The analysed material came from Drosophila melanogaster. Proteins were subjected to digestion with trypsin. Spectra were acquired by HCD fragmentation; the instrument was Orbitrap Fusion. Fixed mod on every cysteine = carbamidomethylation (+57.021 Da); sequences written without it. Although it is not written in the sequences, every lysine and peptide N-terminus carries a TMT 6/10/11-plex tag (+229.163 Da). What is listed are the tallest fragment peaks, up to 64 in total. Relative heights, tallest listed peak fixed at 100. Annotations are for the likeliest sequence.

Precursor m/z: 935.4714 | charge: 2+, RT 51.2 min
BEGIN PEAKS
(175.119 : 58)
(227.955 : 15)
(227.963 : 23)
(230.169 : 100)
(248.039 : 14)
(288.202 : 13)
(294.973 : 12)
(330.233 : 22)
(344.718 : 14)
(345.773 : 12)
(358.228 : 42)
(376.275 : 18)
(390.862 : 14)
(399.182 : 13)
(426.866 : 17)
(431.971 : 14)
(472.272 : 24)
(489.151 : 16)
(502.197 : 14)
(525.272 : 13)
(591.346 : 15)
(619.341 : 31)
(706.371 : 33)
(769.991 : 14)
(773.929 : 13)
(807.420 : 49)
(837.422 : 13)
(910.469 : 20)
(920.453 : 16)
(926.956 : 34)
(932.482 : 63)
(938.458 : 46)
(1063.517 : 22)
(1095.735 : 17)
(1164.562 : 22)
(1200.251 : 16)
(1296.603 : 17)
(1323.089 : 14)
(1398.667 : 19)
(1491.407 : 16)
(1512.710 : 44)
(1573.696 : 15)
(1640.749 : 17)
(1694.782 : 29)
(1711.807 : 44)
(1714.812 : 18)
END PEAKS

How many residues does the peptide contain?
15 residues.

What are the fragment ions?
230.169 tag ion
932.482 y9
175.119 y1
807.420 b5
938.458 b6
1512.710 y14
358.228 b1
926.956 prec-NH3 2+
706.371 b4
619.341 b3
472.272 b2
1063.517 y10
330.233 a1
1164.562 y11
910.469 a6
1398.667 y13
1296.603 b10
920.453 b6-H2O
591.346 a3
288.202 y2

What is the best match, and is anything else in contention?
QNFSTMPSSSQGTLR
Conf.: confident

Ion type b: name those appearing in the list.
b1, b2, b3, b4, b5, b6 and b10.